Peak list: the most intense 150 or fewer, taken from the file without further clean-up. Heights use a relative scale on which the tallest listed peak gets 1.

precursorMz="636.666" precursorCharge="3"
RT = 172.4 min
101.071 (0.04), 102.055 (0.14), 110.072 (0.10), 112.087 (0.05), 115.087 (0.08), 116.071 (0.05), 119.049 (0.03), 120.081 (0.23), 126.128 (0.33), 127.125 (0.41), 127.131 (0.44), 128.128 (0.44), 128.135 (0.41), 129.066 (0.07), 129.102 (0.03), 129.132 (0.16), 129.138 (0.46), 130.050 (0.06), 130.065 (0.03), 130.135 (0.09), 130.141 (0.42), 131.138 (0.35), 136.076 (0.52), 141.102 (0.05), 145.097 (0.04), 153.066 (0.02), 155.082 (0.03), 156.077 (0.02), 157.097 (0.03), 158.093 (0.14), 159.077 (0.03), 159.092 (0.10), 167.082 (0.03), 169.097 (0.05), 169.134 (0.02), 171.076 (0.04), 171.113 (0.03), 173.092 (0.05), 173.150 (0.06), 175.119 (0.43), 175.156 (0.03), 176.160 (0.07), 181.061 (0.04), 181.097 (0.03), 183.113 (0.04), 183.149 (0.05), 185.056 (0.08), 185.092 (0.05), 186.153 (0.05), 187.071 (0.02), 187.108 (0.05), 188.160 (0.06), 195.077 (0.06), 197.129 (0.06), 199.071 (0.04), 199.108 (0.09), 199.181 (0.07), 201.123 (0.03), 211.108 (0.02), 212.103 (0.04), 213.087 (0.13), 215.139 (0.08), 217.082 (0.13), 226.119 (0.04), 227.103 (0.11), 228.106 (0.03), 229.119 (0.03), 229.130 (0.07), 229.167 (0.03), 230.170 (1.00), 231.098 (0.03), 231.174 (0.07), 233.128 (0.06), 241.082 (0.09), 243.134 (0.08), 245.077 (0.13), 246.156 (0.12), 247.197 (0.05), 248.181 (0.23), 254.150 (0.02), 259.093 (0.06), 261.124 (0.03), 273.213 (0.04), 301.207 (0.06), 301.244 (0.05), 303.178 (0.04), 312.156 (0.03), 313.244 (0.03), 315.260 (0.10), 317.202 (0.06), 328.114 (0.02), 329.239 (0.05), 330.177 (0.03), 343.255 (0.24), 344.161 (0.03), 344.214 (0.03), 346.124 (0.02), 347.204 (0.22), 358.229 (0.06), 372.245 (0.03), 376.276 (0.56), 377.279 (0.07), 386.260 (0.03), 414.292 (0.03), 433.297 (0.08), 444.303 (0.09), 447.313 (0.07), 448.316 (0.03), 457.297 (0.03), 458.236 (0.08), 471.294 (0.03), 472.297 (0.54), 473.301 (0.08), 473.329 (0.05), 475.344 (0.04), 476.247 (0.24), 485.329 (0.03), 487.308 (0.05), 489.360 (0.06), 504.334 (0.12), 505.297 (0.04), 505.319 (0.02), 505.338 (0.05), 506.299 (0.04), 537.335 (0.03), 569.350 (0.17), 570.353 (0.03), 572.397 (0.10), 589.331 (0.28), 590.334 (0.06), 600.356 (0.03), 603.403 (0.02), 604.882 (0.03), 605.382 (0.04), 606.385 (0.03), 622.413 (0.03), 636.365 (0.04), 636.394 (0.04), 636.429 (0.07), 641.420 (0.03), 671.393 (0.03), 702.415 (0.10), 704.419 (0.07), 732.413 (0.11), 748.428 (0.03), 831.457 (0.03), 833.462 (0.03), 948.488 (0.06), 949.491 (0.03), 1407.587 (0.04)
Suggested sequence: (tmt)-LEPYTDEELLETAR - 0.99
Modified residues: a TMT 6/10/11-plex tag on the N-terminus | Formula: C81[13C]4H135N18[15N]O30 | Share of listed intensity explained: 59% | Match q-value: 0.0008 | Protein's organism: Emiliania huxleyi | Precursor neutral mass: 1906.976 Da | Stretches of unproven order: none
Annotation: 102.055 (imm. E); 112.087 (imm. R-NH3); 126.128 (reporter); 127.125 (reporter); 127.131 (reporter); 128.128 (reporter); 128.135 (reporter); 129.132 (reporter); 129.138 (reporter); 130.135 (reporter); 130.141 (reporter); 131.138 (reporter); 136.076 (imm. Y); 158.093 (y1-NH3); 175.119 (y1); 229.130 (y2-NH3); 230.170 (whole tag); 231.174 (whole tag M+1); 246.156 (y2); 315.260 (a1); 328.114 (int. TDE-H2O); 330.177 (y3-NH3); 343.255 (b1); 346.124 (int. TDE); 347.204 (y3); 444.303 (a2); 458.236 (y4-H2O); 472.297 (b2); 473.301 (b2 M+1); 476.247 (y4); 569.350 (b3); 570.353 (b3 M+1); 589.331 (y5); 590.334 (y5 M+1); 702.415 (y6); 704.419 (a4); 732.413 (b4); 831.457 (y7); 833.462 (b5); 948.488 (b6); 949.491 (b6 M+1)

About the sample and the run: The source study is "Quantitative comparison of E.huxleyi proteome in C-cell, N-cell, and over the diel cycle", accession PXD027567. The sample is from Emiliania huxleyi. Proteins were digested with trypsin. How were the spectra acquired? On Q Exactive HF, using HCD.